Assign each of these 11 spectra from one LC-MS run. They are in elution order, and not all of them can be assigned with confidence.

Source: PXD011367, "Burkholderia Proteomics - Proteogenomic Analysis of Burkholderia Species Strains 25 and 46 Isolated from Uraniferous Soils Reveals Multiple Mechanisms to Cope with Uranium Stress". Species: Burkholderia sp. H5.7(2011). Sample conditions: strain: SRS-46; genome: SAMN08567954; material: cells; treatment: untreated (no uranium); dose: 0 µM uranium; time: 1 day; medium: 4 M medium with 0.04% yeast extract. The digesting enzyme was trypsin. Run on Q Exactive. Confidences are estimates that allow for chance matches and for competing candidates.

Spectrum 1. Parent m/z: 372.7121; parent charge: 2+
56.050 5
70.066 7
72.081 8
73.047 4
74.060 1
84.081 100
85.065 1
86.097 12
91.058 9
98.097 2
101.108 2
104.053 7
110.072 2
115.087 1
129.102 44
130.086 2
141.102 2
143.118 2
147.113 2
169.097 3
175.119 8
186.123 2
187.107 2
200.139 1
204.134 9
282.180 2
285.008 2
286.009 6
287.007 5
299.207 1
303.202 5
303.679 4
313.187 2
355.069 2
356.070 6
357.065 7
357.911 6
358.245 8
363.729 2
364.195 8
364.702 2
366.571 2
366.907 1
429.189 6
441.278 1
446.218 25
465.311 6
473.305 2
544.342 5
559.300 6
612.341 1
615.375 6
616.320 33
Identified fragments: no ion series assigned
Sequence: none found

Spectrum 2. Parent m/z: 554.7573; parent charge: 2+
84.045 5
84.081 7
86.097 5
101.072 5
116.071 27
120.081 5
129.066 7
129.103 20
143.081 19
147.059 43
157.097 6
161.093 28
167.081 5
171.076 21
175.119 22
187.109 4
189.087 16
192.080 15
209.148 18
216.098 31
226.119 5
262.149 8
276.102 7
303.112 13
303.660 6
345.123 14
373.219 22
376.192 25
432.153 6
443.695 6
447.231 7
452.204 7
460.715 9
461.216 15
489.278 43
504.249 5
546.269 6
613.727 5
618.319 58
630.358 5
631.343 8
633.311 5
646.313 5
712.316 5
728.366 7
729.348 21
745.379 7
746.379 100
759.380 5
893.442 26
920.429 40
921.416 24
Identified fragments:
84.045	imm(Q-NH3)
86.097	imm(L/I)
101.072	imm(Q)
175.119	y1
216.098	b3
262.149	y2
345.123	b4-H2O
618.319	y6
728.366	y7-H2O
729.348	y7-NH3
746.379	y7
Sequence: GSAM(ox)QDAGISR [80%]

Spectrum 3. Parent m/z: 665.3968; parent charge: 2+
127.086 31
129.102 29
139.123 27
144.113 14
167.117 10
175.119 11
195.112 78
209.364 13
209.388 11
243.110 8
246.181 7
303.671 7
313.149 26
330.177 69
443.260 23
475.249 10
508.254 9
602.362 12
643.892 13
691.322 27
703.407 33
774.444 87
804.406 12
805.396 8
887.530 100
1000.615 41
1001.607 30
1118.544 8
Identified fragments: no ion series assigned
Sequence: no confident match

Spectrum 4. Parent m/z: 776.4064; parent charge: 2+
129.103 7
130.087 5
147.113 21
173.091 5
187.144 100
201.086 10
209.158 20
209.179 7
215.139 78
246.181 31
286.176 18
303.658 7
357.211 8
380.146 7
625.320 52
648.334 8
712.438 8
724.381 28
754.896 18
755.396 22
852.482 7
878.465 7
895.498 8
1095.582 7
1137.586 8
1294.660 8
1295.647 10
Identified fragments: no ion series assigned
Sequence: no confident match

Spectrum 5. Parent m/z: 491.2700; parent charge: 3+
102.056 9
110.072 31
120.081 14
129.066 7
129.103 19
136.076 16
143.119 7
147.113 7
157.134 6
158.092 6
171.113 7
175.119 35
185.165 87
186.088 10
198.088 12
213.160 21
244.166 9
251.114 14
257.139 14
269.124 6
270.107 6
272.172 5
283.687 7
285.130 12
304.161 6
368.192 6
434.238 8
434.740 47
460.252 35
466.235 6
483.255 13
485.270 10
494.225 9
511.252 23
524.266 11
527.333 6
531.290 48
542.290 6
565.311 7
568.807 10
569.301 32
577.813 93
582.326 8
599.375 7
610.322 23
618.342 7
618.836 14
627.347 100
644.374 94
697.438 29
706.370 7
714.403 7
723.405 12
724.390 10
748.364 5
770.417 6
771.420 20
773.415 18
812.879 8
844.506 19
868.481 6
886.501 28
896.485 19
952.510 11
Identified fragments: no ion series assigned
Sequence: no reliable match

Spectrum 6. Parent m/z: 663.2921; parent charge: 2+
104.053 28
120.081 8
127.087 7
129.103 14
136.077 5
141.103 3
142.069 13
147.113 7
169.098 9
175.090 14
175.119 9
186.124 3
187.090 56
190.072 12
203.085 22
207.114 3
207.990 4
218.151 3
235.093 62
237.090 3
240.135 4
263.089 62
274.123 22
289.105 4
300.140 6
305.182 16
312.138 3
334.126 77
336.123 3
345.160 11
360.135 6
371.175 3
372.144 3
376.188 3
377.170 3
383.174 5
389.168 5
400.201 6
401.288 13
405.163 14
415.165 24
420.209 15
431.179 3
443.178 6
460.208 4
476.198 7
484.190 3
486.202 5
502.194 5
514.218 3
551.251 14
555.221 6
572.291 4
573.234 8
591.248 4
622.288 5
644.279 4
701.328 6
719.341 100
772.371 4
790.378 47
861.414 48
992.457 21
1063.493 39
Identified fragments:
104.053	imm(M)
129.103	y1-H2O
141.103	AP-CO internal
147.113	y1
169.098	AP internal
175.090	MA-CO internal
203.085	MA internal
218.151	y2
235.093	a2
240.135	AAP internal
263.089	b2
274.123	AMA internal
300.140	PAM internal
305.182	y3
334.126	b3
345.160	AMAA internal
371.175	MAAP internal
405.163	MAMA internal
415.165	PAMD internal
420.209	y4
502.194	PAMDS internal
551.251	y5
573.234	PAMDSA internal
622.288	y6
701.328	y7-H2O
719.341	y7
772.371	y8-H2O
790.378	y8
861.414	y9
992.457	y10
1063.493	y11
Sequence: MMAMAAPAMDSAK [99%]

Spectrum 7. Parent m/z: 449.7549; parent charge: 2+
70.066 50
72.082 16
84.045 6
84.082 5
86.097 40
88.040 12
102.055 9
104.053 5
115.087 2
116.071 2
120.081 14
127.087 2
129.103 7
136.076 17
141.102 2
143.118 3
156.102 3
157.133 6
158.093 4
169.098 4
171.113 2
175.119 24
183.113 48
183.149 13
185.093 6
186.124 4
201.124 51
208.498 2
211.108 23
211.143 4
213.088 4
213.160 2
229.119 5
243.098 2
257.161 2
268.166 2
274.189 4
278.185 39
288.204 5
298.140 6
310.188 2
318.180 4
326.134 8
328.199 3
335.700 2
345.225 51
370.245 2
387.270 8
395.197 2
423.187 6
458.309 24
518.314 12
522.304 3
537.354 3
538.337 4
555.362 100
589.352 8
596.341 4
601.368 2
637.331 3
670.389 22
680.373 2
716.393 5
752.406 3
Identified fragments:
70.066	imm(P)
72.082	imm(V)
84.045	imm(E-H2O)
86.097	imm(L/I)
88.040	imm(D)
102.055	a1
143.118	LG-CO internal
158.093	y1-NH3
171.113	LG internal
175.119	y1
183.149	PL-CO internal
185.093	DP-CO internal
201.124	a2
211.108	b2-H2O
211.143	PL internal
213.088	DP internal
229.119	b2
268.166	PLG internal
278.185	y5++
288.204	y2
326.134	b3-H2O
328.199	y3-NH3
335.700	y6++
345.225	y3
423.187	b4-H2O
458.309	y4
538.337	y5-NH3
555.362	y5
670.389	y6
Sequence: EVDPLGLR [98%]

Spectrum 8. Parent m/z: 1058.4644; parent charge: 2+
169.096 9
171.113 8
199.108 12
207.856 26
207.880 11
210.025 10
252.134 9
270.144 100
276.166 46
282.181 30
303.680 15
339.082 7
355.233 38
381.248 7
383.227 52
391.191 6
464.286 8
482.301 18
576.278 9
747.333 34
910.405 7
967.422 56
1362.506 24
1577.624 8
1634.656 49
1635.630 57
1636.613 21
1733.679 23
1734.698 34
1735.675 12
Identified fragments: no ion series assigned
Sequence: none found

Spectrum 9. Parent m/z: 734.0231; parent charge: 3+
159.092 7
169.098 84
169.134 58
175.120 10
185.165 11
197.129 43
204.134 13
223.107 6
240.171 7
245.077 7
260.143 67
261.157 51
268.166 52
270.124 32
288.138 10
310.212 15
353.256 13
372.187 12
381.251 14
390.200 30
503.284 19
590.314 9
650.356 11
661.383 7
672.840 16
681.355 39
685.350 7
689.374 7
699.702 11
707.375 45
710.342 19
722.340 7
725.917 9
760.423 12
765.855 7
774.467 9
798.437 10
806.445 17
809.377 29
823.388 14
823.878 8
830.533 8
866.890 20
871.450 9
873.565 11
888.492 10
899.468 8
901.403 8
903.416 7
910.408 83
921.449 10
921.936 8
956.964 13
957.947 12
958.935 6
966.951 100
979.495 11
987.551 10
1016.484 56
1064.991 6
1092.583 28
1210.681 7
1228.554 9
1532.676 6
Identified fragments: no ion series assigned
Sequence: unknown

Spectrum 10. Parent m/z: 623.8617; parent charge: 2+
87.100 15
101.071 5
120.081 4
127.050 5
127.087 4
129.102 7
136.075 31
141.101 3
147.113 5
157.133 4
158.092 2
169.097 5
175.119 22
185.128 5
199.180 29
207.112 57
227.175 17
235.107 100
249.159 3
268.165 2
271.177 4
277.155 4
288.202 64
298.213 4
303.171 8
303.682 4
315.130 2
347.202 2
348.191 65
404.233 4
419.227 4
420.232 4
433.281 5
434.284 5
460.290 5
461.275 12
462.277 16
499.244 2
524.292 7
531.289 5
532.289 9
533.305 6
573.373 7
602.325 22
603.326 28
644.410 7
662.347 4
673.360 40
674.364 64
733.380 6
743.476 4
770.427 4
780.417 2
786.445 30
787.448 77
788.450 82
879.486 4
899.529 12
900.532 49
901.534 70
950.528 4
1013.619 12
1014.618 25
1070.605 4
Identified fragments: no ion series assigned
Sequence: no confident match

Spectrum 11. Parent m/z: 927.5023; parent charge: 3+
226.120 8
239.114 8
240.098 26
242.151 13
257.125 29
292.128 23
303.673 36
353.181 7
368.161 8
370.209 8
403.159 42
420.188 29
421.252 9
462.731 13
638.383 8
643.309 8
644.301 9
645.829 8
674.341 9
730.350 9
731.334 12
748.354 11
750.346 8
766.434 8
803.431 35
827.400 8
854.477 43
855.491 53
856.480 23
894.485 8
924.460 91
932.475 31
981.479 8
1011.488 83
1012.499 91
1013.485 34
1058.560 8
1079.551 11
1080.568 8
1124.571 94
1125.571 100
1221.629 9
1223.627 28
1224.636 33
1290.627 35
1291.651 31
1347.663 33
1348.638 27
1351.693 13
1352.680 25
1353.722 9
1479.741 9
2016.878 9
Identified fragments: no ion series assigned
Sequence: no peptide assigned